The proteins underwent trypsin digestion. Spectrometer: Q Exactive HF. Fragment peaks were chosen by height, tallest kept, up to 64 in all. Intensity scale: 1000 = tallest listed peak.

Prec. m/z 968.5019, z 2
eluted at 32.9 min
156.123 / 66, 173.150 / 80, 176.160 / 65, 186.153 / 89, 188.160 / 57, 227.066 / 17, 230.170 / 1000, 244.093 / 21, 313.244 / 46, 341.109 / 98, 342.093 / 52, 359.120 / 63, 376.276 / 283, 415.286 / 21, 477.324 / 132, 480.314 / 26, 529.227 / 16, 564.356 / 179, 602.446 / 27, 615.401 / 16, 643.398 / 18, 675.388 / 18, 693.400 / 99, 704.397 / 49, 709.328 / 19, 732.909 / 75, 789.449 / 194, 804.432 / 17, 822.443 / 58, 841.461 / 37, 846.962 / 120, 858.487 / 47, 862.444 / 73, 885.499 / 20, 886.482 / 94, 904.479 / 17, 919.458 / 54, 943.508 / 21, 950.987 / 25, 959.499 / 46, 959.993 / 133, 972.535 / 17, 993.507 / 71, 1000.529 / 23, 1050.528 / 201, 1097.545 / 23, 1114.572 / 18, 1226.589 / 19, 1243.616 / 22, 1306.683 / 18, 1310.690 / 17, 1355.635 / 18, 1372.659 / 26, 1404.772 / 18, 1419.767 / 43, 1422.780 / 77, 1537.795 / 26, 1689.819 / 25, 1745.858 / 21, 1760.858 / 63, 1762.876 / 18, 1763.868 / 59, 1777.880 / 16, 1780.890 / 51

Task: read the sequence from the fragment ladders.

The uncharged mass of the precursor at m/z 968.5019 (2+) is 1934.989 Da.

Take water plus a proton (19.018) as the start and read the y series from the C-terminus:
y1 376.276: +357.258 = K(+229.16)
y2 477.324: +101.048 = T
y3 564.356: +87.032 = S
y4 693.400: +129.044 = E
y5 822.443: +129.043 = E
y7 993.507: +171.064 = a gap that could be G + N
y8 1050.528: +57.021 = G
Delta mass, final y ion to intact peptide (MH+): 885.47 = an unassigned stretch

Starting from a proton (1.007), the b series reads from the N-terminus:
b2 244.093: +243.086 = a gap that could be D + Q, or E + N, or G + W
b3 359.120: +115.027 = D
b5 529.227: +170.107 = a gap that could be A + V, or G + L/I
b6 886.482: +357.255 = K(+229.16)
b7 943.508: +57.026 = G
b8 1000.529: +57.021 = G
b9 1114.572: +114.043 = N
b10 1243.616: +129.044 = E
b11 1372.659: +129.043 = E
The gap from the last b ion to the whole peptide (MH+, less water) is 545.33, which corresponds to an unassigned stretch

What the steps support is {243.086}D{170.107}K[TMT6plex]GGNEESTK[TMT6plex]; they leave the rest open.

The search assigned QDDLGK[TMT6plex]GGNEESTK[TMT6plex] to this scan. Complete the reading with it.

QD accounts for the 243.086 gap (calc. 243.086).
LG accounts for the 170.107 gap (calc. 170.106).
Calculated mass 1934.995 Da; observed 1934.989 Da.

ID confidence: 99%
Assigned peaks:
mz,ion
227.066,b2-NH3
230.170,cleaved tag
244.093,b2
341.109,b3-H2O
342.093,b3-NH3
359.120,b3
376.276,y1
415.286,internal GK[TMT6plex]
477.324,y2
529.227,b5
564.356,y3
643.398,internal DLGK[TMT6plex]
675.388,y4-H2O
693.400,y4
704.397,y9^2
732.909,y10^2
789.449,y11^2
804.432,y5-H2O
822.443,y5
846.962,y12^2
858.487,a6
886.482,b6
904.479,y13^2
919.458,y6-NH3
943.508,b7
959.499,precursor-H2O^2
959.993,precursor-NH3^2
972.535,a8
993.507,y7
1000.529,b8
1050.528,y8
1097.545,b9-NH3
1114.572,b9
1226.589,b10-NH3
1243.616,b10
1355.635,b11-NH3
1372.659,b11